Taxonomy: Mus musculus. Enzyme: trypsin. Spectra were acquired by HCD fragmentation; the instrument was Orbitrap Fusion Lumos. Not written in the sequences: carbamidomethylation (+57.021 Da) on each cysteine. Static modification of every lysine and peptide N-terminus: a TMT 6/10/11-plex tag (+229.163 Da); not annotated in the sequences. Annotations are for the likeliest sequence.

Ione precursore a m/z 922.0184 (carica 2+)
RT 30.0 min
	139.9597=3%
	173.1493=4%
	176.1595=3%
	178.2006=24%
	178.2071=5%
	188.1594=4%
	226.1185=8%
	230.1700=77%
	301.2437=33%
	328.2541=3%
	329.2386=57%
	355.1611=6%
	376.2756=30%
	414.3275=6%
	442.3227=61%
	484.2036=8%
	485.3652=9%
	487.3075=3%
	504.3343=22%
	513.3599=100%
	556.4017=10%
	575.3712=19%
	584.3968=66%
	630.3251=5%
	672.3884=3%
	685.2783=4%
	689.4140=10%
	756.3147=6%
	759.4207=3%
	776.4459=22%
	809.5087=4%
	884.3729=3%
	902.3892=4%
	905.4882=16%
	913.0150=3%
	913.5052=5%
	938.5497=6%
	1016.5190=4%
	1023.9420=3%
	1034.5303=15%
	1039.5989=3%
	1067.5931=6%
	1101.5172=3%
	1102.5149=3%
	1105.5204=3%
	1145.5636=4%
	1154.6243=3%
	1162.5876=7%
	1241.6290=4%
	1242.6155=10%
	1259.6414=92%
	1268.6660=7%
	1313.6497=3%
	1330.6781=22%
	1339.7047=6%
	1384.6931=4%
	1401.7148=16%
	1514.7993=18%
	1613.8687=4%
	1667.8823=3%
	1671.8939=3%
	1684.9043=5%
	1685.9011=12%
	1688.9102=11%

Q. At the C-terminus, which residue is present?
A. Lysine (K).

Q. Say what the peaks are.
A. b3+ = 513.3599, y9+ = 1259.6414, whole tag = 230.1700, b4+ = 584.3968, b2+ = 442.3227, b1+ = 329.2386, a1+ = 301.2437, y1+ = 376.2756, y2+ = 504.3343, y5+ = 776.4459, y10+ = 1330.6781, y3+ = 575.3712, y12+ = 1514.7993, y11+ = 1401.7148, y6+ = 905.4882, y7+ = 1034.5303, y4+ = 689.4140, y9-NH3+ = 1242.6155, a4+ = 556.4017, a3+ = 485.3652, PQEE internal = 484.2036, PQ internal = 226.1185, y8+ = 1162.5876, b10+ = 1268.6660, a2+ = 414.3275, b8+ = 1067.5931, PQE internal = 355.1611, b7+ = 938.5497, b11+ = 1339.7047, prec-NH3++ = 913.5052, y9++ = 630.3251, y9-H2O+ = 1241.6290, y8-NH3+ = 1145.5636, b6+ = 809.5087, y11-NH3+ = 1384.6931, y7-H2O+ = 1016.5190, PQEESN internal = 685.2783, a8+ = 1039.5989, y5-NH3+ = 759.4207, y10-NH3+ = 1313.6497, b9+ = 1154.6243, y2-NH3+ = 487.3075, y4-NH3+ = 672.3884, prec-H2O++ = 913.0150

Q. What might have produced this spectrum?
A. VLAAPQEESNAQK - confident

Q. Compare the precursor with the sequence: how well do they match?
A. Error -1.6 ppm vs. calculated m/z 922.0199.

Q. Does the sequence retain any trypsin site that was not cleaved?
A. No missed sites.